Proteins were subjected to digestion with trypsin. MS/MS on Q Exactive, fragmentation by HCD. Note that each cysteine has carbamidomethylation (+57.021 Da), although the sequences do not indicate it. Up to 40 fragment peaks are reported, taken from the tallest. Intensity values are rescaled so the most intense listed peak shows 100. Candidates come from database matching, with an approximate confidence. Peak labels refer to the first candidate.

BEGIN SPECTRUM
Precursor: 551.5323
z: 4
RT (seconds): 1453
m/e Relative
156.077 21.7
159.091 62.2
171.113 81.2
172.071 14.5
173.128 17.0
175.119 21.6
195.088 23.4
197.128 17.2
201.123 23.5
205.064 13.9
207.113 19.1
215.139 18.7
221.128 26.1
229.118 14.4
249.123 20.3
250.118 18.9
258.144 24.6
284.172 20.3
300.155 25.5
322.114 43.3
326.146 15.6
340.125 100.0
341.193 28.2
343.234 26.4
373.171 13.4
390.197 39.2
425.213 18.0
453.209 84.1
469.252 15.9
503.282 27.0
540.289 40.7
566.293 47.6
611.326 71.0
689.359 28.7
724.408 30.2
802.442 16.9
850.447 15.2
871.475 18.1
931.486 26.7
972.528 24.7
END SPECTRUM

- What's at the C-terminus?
  K, lysine.

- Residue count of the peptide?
  It has 21 residues.

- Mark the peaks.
  340.13  b3
453.21  b4
171.11  int. IG
611.33  y6
566.29  b5
322.11  b3-H2O
540.29  y5
724.41  y7
341.19  y3
221.13  int. TF-CO
972.53  y9
195.09  int. GH
249.12  int. TF
284.17  y2
871.48  y8
425.21  a4
469.25  y4
850.45  b9
172.07  int. GGG
205.06  int. GM(ox)

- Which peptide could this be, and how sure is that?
  SDHILIGGGM(ox)AYTFLAAQGHK
Probability correct: 0.99

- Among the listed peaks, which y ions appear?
  y2, y3, y4, y5, y6, y7, y8 and y9.